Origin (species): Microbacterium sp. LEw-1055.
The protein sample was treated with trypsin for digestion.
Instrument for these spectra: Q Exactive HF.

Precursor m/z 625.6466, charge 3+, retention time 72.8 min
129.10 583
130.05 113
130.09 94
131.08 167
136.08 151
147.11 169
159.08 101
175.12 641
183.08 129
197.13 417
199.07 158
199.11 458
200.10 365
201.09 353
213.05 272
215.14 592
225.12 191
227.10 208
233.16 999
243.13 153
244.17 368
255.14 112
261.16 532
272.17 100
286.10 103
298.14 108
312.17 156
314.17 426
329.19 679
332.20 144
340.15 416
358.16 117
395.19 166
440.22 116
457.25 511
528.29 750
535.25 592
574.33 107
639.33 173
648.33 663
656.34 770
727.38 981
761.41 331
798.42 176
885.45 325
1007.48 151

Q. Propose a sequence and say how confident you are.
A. {"FLAELEASESAAQAQGPR": "very strong"}

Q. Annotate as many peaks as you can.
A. {"y(1) +R": 175.12, "y(2) +P": 272.17, "y(3) +G": 329.19, "y(4) +Q": 457.25, "y(5) +A": 528.29, "y(6) +Q": 656.34, "y(7) +A": 727.38, "y(8) +A": 798.42, "y(9) +S": 885.45, "b(2) +FL": 261.16, "b(3) +A": 332.20, "b(5) +EL": 574.33, "y(2)-NH3": 255.14, "y(3)-NH3": 312.17, "y(4)-NH3": 440.22, "a(2)": 233.16, "int AS-CO": 131.08, "int AS": 159.08, "int AE-H2O": 183.08, "int AQ": 200.10, "int AE": 201.09, "int EL-CO": 215.14, "int EL-H2O": 225.12, "int EL": 243.13, "int LAE": 314.17}

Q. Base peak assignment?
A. The ion a(2) gives the peak at m/z 233.16; it corresponds to the first 2 residues (FL), charge 1+, minus CO.

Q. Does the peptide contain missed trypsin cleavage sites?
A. Zero.

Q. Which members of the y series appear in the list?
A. y1, y2, y3, y4, y5, y6, y7, y8 and y9.